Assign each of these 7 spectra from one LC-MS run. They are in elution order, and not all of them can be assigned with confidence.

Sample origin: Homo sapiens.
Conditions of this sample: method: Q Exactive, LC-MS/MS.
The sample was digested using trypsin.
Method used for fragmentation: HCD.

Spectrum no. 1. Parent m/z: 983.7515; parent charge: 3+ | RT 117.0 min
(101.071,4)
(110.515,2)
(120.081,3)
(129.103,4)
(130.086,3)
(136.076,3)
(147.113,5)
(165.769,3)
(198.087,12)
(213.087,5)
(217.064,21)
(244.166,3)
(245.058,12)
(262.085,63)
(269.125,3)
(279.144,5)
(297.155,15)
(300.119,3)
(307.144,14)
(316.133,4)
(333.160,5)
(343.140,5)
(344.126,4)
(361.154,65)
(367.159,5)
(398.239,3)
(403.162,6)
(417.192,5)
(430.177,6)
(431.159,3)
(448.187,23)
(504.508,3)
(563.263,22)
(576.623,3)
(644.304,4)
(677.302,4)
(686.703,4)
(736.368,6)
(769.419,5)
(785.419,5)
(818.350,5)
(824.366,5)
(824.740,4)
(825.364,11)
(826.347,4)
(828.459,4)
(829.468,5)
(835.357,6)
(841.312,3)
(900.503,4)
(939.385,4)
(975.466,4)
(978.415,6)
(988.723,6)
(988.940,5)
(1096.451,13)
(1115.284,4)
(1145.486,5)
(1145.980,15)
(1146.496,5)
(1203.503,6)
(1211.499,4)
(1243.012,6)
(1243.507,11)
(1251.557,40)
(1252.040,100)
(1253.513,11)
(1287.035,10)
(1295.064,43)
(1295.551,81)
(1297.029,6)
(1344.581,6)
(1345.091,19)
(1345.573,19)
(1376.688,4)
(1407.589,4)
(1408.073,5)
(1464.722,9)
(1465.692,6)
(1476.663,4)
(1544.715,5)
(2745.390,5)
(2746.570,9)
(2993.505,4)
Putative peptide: M(+15.99)NVSPDVNYEELARC(+57.02)TDDFNGAQC(+57.02)K (0.90)
Formula: C120H185N35O46S3
Labelled peaks: 101.071 Q immonium; 120.081 F immonium; 129.103 y1-18; 130.086 y1-17; 136.076 Y immonium; 147.113 y1; 198.087 b2-64; 245.058 b2-17; 262.085 b2; 297.155 b3-64; 300.119 int. SPD; 307.144 y2; 333.160 a3; 343.140 b3-18; 344.126 b3-17; 361.154 b3; 417.192 y3-18; 430.177 b4-18; 431.159 b4-17; 448.187 b4; 563.263 y5; 677.302 y6; 824.366 y7; 939.385 y8; 1145.486 y19^2+; 1243.012 y21-17^2+; 1243.507 y21-17^2+ 13C; 1251.557 y21^2+; 1295.064 y22^2+; 1344.581 y23^2+; 1407.589 b12

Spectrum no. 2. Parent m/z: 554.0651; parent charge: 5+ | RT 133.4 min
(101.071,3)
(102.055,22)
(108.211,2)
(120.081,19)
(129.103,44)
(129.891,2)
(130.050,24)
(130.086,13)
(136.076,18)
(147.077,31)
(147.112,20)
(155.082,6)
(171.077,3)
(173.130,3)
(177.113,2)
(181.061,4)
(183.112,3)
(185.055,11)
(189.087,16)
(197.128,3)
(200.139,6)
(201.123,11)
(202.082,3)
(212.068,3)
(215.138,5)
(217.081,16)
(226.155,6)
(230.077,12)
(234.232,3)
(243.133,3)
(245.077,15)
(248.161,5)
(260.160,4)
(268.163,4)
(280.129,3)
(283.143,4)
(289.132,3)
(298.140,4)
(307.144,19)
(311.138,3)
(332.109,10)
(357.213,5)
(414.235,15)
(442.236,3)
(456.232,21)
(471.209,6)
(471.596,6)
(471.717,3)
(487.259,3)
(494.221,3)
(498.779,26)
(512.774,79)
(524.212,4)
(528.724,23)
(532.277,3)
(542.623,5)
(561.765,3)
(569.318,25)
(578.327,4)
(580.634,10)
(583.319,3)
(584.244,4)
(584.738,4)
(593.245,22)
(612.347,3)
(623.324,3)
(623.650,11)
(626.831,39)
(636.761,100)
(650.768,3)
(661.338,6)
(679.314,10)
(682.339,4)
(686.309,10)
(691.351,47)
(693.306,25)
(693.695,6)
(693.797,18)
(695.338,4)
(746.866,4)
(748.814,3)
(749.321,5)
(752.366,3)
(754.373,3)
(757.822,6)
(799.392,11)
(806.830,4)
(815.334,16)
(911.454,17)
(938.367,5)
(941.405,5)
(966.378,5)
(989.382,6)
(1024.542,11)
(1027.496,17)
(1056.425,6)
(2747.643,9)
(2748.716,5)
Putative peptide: PKPRSESELIDELSEDFDRSEC(+57.02)K (0.99)
Formula: C115H184N32O45S
Labelled peaks: 102.055 E immonium; 120.081 F immonium; 129.103 y1-18; 130.086 y1-17; 147.112 y1; 173.130 int. LS-28; 183.112 int. LS-18; 189.087 int. SE-28; 201.123 int. LS; 215.138 int. EL-28; 217.081 int. SE; 226.155 b2; 243.133 int. EL; 245.077 int. DE; 289.132 y2-18; 307.144 y2; 332.109 int. SED; 456.232 b8^2+; 471.209 y7^2+; 512.774 b9^2+; 528.724 y8^2+; 569.318 b10^2+; 584.244 y9-18^2+; 584.738 y9-17^2+; 593.245 y9^2+; 626.831 b11^2+; 636.761 y10^2+; 679.314 y5; 682.339 b12-18^2+; 686.309 int. PRSESE; 691.351 b12^2+; 693.306 y11^2+; 748.814 y12-18^2+; 749.321 y12-17^2+; 757.822 y12^2+; 806.830 y13-17^2+; 815.334 y13^2+; 911.454 b8; 941.405 y7; 1024.542 b9; 1056.425 y8

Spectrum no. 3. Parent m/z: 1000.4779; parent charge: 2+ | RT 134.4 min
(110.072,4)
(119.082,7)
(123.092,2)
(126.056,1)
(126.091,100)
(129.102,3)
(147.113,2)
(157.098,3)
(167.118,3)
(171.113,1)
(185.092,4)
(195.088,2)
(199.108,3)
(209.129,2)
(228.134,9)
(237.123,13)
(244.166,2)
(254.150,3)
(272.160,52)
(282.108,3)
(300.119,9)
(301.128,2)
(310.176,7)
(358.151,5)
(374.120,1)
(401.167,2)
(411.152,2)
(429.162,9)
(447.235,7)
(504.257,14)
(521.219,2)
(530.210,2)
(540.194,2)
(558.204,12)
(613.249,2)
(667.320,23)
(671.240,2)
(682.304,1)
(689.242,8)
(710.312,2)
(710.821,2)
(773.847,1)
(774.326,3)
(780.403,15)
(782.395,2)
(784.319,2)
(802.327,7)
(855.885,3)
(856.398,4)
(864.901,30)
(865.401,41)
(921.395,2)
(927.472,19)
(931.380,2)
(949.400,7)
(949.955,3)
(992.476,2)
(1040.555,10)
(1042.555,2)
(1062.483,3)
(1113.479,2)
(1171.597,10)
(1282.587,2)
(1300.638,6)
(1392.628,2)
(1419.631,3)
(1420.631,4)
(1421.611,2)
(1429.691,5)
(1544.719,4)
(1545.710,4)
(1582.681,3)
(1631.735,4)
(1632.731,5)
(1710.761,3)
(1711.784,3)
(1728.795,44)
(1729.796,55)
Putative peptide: (+42.01)-TKPSDEEMLFIYGHYK (0.95)
Formula: C92H134N20O28S
Labelled peaks: 110.072 H immonium; 129.102 y1-18; 147.113 y1; 157.098 int. PS-28; 185.092 int. PS; 195.088 int. GH; 244.166 a2; 254.150 b2-18; 272.160 b2; 282.108 int. PSD-18; 300.119 int. PSD; 301.128 int. HY; 310.176 y2; 358.151 int. YGH; 374.120 int. DEE; 429.162 int. PSDE; 447.235 y3; 504.257 y4; 558.204 int. PSDEE; 667.320 y5; 682.304 b6-18; 689.242 int. PSDEEM; 780.403 y6; 864.901 y14^2+; 865.401 y14^2+ 13C; 927.472 y7; 1040.555 y8; 1171.597 y9; 1300.638 y10; 1429.691 y11; 1544.719 y12; 1545.710 y12 13C; 1631.735 y13; 1632.731 y13 13C; 1728.795 y14; 1729.796 y14 13C

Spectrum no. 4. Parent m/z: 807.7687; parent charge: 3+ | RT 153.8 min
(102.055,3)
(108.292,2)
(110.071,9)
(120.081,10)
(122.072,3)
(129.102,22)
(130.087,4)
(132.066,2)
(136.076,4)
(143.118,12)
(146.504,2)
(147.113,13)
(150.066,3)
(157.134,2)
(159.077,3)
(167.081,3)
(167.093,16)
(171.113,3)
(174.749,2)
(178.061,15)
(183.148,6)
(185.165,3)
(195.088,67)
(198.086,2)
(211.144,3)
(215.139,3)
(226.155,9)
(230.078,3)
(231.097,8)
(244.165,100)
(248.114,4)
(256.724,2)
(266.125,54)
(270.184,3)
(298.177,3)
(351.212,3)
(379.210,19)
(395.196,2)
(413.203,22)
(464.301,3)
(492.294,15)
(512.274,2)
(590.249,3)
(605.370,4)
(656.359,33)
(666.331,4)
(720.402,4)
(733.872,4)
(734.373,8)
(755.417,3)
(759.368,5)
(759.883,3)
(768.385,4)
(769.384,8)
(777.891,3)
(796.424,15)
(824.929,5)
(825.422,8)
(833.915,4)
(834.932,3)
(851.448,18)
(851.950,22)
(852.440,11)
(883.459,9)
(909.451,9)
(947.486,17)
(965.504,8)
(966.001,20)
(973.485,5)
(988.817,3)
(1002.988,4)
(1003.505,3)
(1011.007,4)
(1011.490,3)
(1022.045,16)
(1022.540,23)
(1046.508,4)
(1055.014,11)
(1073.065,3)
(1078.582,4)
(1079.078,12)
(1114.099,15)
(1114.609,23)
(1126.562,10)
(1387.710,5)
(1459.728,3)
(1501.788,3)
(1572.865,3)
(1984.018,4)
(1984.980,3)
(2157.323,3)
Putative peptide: GHALLIDC(+57.02)RSLETSLVPLSDPK (0.99)
Formula: C105H177N29O34S
Labelled peaks: 102.055 E immonium; 110.071 H immonium; 129.102 y1-18; 130.087 y1-17; 147.113 y1; 167.093 a2; 183.148 int. PL-28; 195.088 b2; 211.144 int. PL; 226.155 y2-18; 231.097 int. ET; 244.165 y2; 248.114 b3-18; 266.125 b3; 298.177 int. PLS; 351.212 a4; 379.210 b4; 413.203 int. PLSD; 464.301 a5; 492.294 b5; 605.370 b6; 656.359 y6; 720.402 b7; 733.872 b13^2+; 755.417 y7; 768.385 b14-18^2+; 824.929 b15-18^2+; 825.422 b15-17^2+; 851.448 y15^2+; 851.950 y15^2+ 13C; 883.459 b16^2+; 965.504 y17^2+; 1022.045 y18^2+; 1022.540 y18^2+ 13C; 1078.582 y19^2+; 1114.099 y20^2+; 1114.609 y20^2+ 13C

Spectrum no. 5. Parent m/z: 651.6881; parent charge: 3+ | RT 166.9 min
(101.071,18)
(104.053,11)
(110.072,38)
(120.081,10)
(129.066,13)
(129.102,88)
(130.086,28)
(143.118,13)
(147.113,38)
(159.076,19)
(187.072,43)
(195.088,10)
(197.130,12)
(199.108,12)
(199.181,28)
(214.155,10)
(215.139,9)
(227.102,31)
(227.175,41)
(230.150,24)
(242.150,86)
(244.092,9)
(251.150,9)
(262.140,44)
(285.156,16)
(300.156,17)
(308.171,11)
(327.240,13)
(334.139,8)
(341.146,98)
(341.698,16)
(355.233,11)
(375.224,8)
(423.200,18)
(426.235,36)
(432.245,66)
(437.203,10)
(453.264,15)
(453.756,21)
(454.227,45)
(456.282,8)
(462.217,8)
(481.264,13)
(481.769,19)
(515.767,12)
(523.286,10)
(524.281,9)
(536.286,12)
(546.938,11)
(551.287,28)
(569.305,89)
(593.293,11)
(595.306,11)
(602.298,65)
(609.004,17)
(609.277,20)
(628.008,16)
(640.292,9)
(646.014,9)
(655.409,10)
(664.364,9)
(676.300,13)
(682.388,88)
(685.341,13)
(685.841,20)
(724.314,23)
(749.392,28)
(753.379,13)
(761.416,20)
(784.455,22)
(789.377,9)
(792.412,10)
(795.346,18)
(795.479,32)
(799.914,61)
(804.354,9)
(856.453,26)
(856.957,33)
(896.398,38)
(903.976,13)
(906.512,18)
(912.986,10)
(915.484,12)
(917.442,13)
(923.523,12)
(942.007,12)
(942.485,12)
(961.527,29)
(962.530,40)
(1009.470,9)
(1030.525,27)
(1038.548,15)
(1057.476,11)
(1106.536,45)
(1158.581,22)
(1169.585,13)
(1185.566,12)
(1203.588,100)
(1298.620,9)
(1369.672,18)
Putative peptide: AGLLTKAEMDQILHGLDK (0.99)
Formula: C85H145N23O27S
Labelled peaks: 101.071 a2; 104.053 M immonium; 110.072 H immonium; 129.066 b2; 129.102 y1-18; 130.086 y1-17; 147.113 y1; 195.088 int. HG; 197.130 int. LT-18; 199.181 int. LL-28; 214.155 a3; 215.139 int. LT; 227.175 int. LL; 230.150 int. TK; 242.150 b3; 244.092 int. DQ; 251.150 int. LH; 262.140 y2; 285.156 y5^2+; 308.171 int. LHG; 327.240 a4; 341.698 y6^2+; 355.233 b4; 375.224 y3; 423.200 int. HGLD; 432.245 y4; 453.264 y8-18^2+; 453.756 y8-17^2+; 456.282 b5; 515.767 b10^2+; 551.287 y5-18; 569.305 y5; 609.004 y16^3+; 628.008 y17^3+; 646.014 precursor-17^3+; 655.409 b7; 682.388 y6; 685.341 y12^2+; 685.841 y12^2+ 13C; 749.392 y13^2+; 761.416 b14^2+; 784.455 b8; 795.479 y7; 799.914 y14^2+; 856.453 y15^2+; 856.957 y15^2+ 13C; 903.976 b17^2+; 906.512 y8-17; 923.523 y8; 1030.525 b10; 1038.548 y9; 1158.581 b11; 1169.585 y10; 1369.672 y12

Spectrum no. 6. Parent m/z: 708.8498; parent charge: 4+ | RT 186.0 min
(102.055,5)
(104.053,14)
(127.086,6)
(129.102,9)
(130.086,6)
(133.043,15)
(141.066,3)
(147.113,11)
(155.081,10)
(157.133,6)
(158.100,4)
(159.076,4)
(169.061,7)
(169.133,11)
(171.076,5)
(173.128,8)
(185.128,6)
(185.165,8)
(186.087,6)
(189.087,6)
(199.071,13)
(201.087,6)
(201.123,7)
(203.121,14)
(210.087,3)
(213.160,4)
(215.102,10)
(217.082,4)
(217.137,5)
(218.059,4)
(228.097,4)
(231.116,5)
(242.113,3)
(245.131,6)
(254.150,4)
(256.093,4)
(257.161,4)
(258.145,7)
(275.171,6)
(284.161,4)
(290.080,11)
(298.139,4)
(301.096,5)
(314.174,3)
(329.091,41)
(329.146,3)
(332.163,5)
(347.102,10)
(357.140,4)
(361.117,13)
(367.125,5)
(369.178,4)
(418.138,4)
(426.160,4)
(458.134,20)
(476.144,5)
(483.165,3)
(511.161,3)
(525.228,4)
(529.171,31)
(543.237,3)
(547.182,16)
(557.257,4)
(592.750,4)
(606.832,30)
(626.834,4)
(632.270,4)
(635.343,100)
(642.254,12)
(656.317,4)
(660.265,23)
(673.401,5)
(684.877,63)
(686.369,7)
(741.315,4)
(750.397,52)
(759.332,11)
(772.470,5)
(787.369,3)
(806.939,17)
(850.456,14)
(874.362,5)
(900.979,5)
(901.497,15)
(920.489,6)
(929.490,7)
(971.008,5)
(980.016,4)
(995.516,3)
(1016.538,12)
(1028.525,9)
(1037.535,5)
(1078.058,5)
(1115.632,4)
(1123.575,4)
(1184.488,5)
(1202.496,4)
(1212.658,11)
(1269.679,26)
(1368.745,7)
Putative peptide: EGC(+57.02)EAIVDTGTSLMVGPVDEVRELQK (0.99)
Formula: C118H198N32O44S2
Labelled peaks: 102.055 a1; 104.053 M immonium; 127.086 int. GP-28; 129.102 y1-18; 130.086 y1-17; 133.043 C(cam) immonium; 147.113 y1; 155.081 int. GP; 157.133 int. AI-28; 159.076 a2; 169.061 b2-18; 171.076 int. TS-18; 173.128 int. SL-28; 185.128 int. AI; 185.165 int. IV-28; 189.087 int. TS; 199.071 int. DT-18; 201.087 int. EA; 201.123 int. SL; 203.121 int. MV-28; 213.160 int. IV; 215.102 int. VD; 217.082 int. DT; 217.137 int. LM-28; 218.059 int. GC(+57.02); 231.116 int. MV; 245.131 int. LM; 254.150 int. VGP; 257.161 y2-18; 258.145 y2-17; 275.171 y2; 290.080 int. C(+57.02)E; 329.091 b3-18; 332.163 int. SLM; 347.102 b3; 361.117 int. C(+57.02)EA; 369.178 int. GPVD; 418.138 int. GC(+57.02)EA; 458.134 b4-18; 476.144 b4; 529.171 b5-18; 547.182 b5; 606.832 y10^2+; 626.834 y11-17^2+; 632.270 a6; 635.343 y11^2+; 642.254 b6-18; 660.265 b6; 673.401 y5; 684.877 y12^2+; 750.397 y13^2+; 759.332 b7; 772.470 y6; 806.939 y14^2+; 850.456 y15^2+; 874.362 b8; 900.979 y16^2+; 920.489 y17-18^2+; 929.490 y17^2+; 971.008 y18-18^2+; 980.016 y18^2+; 1016.538 y8; 1028.525 y19-18^2+; 1037.535 y19^2+; 1078.058 y20-18^2+; 1202.496 b12-18; 1212.658 y10; 1269.679 y11; 1368.745 y12

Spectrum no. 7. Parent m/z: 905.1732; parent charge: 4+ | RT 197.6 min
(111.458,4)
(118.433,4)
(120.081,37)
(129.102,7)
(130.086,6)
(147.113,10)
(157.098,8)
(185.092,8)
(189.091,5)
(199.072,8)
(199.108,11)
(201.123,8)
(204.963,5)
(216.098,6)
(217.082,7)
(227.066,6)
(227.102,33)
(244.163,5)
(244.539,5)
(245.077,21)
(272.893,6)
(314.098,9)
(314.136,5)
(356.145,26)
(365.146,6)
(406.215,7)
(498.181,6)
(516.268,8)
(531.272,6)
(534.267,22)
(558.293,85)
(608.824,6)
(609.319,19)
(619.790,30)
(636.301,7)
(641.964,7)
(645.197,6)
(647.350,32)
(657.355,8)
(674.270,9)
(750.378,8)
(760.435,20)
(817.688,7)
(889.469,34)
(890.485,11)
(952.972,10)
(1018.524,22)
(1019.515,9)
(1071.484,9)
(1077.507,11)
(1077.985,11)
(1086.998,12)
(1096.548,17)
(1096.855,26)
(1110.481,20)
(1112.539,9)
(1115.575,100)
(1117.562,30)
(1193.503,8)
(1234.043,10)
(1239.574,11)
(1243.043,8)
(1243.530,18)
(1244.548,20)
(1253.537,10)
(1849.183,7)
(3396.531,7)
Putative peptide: EDSPSESTGNGPPHLAHPN(+0.98)LDTFTPEELLQQMK (0.55); alternatively EDSPSESTGN(+0.98)GPPHLAHPNLDTFTPEELLQQMK (0.35)
Localization is not certain.
Labelled peaks for the leading candidate: 120.081 F immonium; 129.102 y1-18; 130.086 y1-17; 147.113 y1; 157.098 int. SP-28; 185.092 int. SP; 199.108 int. TP; 217.082 a2; 227.066 b2-18; 227.102 int. PE; 245.077 b2; 314.098 b3-18; 314.136 int. PSE; 356.145 int. PEE; 406.215 y3; 498.181 b5-18; 534.267 y4; 558.293 y9^2+; 608.824 y10^2+; 647.350 y5; 760.435 y6; 889.469 y7; 952.972 y16^2+; 1018.524 y8; 1071.484 b30^3+; 1115.575 y9; 1243.043 b24-18^2+; 1243.530 b24-17^2+